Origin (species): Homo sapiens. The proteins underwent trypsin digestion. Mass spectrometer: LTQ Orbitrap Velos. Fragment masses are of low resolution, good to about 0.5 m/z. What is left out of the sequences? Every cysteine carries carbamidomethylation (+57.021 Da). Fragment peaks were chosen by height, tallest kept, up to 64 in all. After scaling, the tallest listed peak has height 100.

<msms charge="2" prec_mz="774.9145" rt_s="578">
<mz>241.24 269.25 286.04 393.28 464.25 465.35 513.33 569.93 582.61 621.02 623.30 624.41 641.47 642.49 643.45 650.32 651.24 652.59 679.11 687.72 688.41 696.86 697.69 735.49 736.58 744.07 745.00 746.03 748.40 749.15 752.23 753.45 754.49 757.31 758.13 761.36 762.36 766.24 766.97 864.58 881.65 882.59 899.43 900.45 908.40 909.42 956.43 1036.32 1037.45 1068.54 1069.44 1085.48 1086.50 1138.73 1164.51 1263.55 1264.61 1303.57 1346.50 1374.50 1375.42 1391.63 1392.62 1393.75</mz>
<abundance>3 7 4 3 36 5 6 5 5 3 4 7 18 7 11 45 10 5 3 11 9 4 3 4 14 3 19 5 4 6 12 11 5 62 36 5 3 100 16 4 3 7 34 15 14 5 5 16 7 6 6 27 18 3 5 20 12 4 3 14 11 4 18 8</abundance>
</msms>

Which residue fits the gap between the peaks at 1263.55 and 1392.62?
A difference of 129.07 is observed; it matches glutamate (E), residue mass 129.04.

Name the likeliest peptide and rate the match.
REVKKEEGEAFAR (confidence 99%)

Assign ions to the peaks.
766.24 parent-H2O++, 650.32 y6, 464.25 y4, 899.43 b7, 1085.48 b9, 1263.55 y11, 1086.50 b9 isotope, 641.47 b5, 1392.62 y12, 1036.32 y9, 900.45 b7 isotope, 908.40 y8, 1374.50 b12, 752.23 b6-H2O, 1264.61 y11 isotope, 687.72 b12++ or y12-H2O++, 643.45 b11-H2O++, 1375.42 b12 isotope, 651.24 y6 isotope, 1393.75 y12 isotope, 642.49 b5 isotope, 624.41 b5-NH3, 1037.45 y9 isotope, 269.25 b2-NH3, 513.33 b4, 1068.54 b9-NH3, 761.36 y7-H2O, 909.42 y8 isotope, 465.35 y4 isotope, 1164.51 y10, 956.43 b8, 623.30 b5-H2O, 696.86 y12++, 286.04 b2, 1303.57 b11, 393.28 y3

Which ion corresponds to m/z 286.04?
Identity of m/z 286.04: b2 - the first 2 residues (RE), charge 1+.

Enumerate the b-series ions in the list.
b2, b4, b5, b7, b8, b9, b11 and b12.

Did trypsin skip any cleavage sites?
3, located after R1, K4 and K5.